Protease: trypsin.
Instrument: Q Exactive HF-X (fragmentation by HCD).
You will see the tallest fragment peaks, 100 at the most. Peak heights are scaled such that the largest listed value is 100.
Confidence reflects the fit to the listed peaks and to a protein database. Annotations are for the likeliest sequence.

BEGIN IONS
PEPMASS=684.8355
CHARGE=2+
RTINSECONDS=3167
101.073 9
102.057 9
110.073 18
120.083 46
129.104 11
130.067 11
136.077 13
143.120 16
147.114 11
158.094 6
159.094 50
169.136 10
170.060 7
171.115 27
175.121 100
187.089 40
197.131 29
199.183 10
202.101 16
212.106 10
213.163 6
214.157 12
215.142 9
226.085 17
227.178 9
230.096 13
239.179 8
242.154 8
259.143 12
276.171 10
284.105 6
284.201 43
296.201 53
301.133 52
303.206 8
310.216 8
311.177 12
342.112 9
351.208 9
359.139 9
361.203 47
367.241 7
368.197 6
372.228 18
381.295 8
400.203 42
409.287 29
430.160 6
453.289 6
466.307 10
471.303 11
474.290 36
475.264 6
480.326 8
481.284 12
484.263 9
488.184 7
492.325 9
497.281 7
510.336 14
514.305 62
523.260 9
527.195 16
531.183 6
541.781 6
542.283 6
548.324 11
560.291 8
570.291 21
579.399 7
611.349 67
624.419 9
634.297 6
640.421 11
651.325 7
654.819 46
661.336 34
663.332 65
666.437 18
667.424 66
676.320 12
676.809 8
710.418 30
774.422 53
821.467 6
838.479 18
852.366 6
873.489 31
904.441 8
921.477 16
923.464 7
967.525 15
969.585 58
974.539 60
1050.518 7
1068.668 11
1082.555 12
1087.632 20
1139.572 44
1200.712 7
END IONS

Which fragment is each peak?
| m/z | ion |
|---|---|
| 101.07 | Imm-Q |
| 102.06 | Imm-E |
| 110.07 | Imm-H |
| 158.09 | y1-17 |
| 159.09 | Imm-W |
| 175.12 | y1 |
| 202.10 | a1 |
| 230.10 | b1 |
| 361.20 | y2 |
| 430.16 | internal-GDEQ |
| 474.29 | y3 |
| 475.26 | y7-18^2+ |
| 484.26 | y7^2+ |
| 541.78 | y8^2+ |
| 542.28 | y8^2+ M+1 |
| 570.29 | y9^2+ |
| 611.35 | y4 |
| 676.32 | p-17^2+ |
| 710.42 | y5 |
| 838.48 | y6 |
| 967.53 | y7 |
| 1082.56 | y8 |
| 1139.57 | y9 |

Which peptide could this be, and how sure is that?
(carb)-WGDEQVHIWR
Estimated confidence: 0.90